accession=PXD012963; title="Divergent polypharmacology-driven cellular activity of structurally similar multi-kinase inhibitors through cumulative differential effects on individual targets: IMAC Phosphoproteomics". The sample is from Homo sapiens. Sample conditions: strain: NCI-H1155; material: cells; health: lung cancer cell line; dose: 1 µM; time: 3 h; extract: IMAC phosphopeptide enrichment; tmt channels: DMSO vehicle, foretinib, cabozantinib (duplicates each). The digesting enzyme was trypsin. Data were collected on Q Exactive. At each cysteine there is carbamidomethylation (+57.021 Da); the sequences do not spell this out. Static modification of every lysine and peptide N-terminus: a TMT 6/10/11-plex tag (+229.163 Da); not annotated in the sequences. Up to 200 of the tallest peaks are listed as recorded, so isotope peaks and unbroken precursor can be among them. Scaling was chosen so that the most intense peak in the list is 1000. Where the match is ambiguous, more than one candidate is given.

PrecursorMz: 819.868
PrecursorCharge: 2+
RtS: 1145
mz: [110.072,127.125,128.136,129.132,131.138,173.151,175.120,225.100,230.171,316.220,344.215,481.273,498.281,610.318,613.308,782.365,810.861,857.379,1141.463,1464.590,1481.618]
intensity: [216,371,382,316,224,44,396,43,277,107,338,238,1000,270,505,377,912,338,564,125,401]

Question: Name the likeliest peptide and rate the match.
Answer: NHEGDEDDSHVR, probability 99%

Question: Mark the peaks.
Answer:
  110.07 imm H
  127.13 reporter ion
  128.14 reporter ion
  129.13 reporter ion
  131.14 reporter ion
  175.12 y1
  225.10 internal SH
  230.17 cleaved tag
  316.22 a1
  344.22 b1
  481.27 b2
  498.28 y4
  610.32 b3
  613.31 y5
  782.37 b5
  810.86 p-H2O++
  857.38 y7
  1141.46 b8

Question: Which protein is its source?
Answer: E3 ubiquitin-protein ligase CHIP (STUB1, Q9UNE7), residues 183 to 194.

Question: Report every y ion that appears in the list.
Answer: y1, y4, y5 and y7.

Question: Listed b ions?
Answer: b1, b2, b3, b5 and b8.